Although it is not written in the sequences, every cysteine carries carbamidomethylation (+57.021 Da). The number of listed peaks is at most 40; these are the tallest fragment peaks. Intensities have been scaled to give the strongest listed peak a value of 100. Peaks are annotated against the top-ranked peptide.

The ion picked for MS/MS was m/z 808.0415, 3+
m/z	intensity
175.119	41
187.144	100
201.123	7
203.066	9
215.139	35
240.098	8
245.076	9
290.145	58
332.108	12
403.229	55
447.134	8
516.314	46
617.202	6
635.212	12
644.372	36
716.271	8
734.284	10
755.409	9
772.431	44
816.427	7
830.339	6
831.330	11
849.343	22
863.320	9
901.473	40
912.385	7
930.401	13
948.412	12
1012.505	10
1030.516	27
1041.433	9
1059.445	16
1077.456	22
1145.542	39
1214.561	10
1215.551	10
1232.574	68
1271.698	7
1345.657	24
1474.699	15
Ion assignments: 175.119 y1 +R, 290.145 y2 +D, 403.229 y3 +L, 516.314 y4 +L, 644.372 y5 +Q, 772.431 y6 +Q, 901.473 y7 +E, 1030.516 y8 +E, 1145.542 y9 +D, 1232.574 y10 +S, 1345.657 y11 +L, 1474.699 y12 +E, 215.139 b2 +TI, 849.343 b8, 948.412 b9 +V, 1077.456 b10 +E, 755.409 y6-NH3, 1012.505 y8-H2O, 1214.561 y10-H2O, 1215.551 y10-NH3, 831.330 b8-H2O, 930.401 b9-H2O, 1059.445 b10-H2O, 187.144 a2, 201.123 internal IS, 203.066 internal SD, 245.076 internal DE, 332.108 internal TDD, 447.134 internal TDDD
Interpretation: TISTTDDDVELSDEEQQLLDR (99%)
Modified residues: none
Elemental formula: C98H160N26O45
Monoisotopic mass: 2421.1031 Da
Precursor error: -0.2 ppm
Bond coverage: 14 of 20
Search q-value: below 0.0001
Measured neutral mass: 2421.103 Da

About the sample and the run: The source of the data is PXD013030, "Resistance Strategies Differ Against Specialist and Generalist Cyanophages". Conditions of this sample: organism: Synechococcus; treatment: cyanophage infection. Protein digestion was performed with trypsin. MS/MS on Q Exactive, fragmentation by HCD.